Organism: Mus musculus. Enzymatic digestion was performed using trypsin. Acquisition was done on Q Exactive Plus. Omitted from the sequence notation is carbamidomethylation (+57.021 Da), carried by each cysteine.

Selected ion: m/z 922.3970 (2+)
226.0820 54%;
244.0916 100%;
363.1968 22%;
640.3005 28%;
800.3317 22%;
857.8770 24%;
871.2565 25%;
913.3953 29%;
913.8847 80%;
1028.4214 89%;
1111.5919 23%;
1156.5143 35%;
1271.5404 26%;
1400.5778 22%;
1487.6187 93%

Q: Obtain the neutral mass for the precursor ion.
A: 1842.779 Da [(m/z − 1.00728) × 2].

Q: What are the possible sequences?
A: ENISEDKNNCYNTSR (prob. 99%)

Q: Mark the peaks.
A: 363.1968 [y(3)]; 640.3005 [y(5)]; 800.3317 [y(6)]; 1028.4214 [y(8)]; 1156.5143 [y(9)]; 1271.5404 [y(10)]; 1400.5778 [y(11)]; 1487.6187 [y(12)]; 857.8770 [y(14)(2+)]; 244.0916 [b(2)]; 226.0820 [b(2)-18]; 913.3953 [p-18(2+)]; 913.8847 [p-17(2+)]

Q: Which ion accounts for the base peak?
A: The ion b(2) accounts for m/z 244.0916: the first 2 residues (EN), charge 1+.

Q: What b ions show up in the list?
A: b2.

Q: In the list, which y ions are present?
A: y3, y5, y6, y8, y9, y10, y11, y12 and y14.